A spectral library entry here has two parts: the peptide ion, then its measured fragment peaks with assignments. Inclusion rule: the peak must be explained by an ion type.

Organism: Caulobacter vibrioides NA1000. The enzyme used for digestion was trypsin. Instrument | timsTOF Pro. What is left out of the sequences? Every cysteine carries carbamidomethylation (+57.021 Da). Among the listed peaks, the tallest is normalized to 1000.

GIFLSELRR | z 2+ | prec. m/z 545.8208
318.181:40 "b3"
427.279:17 "y3-NH3"
444.301:25 "y3"
536.815:19 "parent-H2O++"
556.320:21 "y4-NH3"
573.347:11 "y4"
643.350:103 "y5-NH3"
660.379:58 "y5"
756.433:48 "y6-NH3"
773.463:47 "y6"
888.526:12 "a8"
903.507:32 "y7-NH3"
916.524:25 "b8"
920.530:98 "y7"
1033.615:13 "y8"
1090.635:1000 "parent"
Match confidence: 99%

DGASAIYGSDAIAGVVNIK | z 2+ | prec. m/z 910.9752
244.090:345 "b3"
260.195:104 "y2"
287.136:178 "int(GASA)"
313.110:284 "b4-H2O"
331.124:365 "b4"
370.209:145 "int(GVVN)"
374.166:117 "a5"
374.244:354 "y3"
384.150:799 "b5-H2O"
402.159:948 "b5"
473.306:417 "y4"
487.249:214 "a6"
497.243:237 "b6-H2O"
515.248:1000 "b6"
629.403:815 "y6"
660.304:144 "b7-H2O"
678.309:178 "b7"
700.432:417 "y7"
735.331:232 "b8"
813.515:185 "y8"
884.555:196 "y9"
919.367:102 "b10-H2O"
1143.638:842 "y12"
1306.699:989 "y13"
Match confidence: 99%